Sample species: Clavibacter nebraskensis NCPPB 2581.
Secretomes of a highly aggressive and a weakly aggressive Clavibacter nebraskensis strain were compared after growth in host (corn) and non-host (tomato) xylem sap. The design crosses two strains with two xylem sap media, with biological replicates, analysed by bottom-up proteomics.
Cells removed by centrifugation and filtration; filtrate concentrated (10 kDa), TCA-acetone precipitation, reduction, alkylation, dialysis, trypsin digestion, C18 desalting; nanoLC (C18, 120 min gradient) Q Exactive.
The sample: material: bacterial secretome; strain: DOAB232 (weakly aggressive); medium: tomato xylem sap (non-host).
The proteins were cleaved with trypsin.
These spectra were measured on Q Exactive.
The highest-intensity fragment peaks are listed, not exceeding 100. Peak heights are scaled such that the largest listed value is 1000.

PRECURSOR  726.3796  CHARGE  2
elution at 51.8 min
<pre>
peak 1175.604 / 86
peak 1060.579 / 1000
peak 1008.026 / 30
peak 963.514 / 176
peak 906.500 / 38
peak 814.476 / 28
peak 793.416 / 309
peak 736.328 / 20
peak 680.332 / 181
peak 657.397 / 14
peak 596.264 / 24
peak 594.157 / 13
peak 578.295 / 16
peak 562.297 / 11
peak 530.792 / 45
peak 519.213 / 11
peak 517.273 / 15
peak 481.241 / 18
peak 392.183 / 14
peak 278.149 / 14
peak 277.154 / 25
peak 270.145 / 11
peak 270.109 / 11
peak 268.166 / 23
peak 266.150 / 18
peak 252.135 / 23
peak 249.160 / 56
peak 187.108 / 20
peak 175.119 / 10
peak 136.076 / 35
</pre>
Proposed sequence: YLDPGLLYLNDR (very strong, 99%)
Intensity explained: 89%
Backbone bonds with an ion: 8 of 11
Source protein: Secreted serine protease, peptidase family S8A (sbtB, A0AAI8ZK50)
Residues: 680-691
Taxon: Clavibacter nebraskensis
Observed mass: 1450.745 Da
Order taken from the database: Y1-L2, L9-D11
Marked peaks:
1060.579	y9
793.416	y6
680.332	y5
963.514	y8
1175.604	y10
249.160	a2
530.792	y9++
906.500	y7
136.076	Y immonium
277.154	b2
268.166	int PGL
517.273	y4
657.397	int PGLLYL
392.183	b3
270.109	int DPG
175.119	y1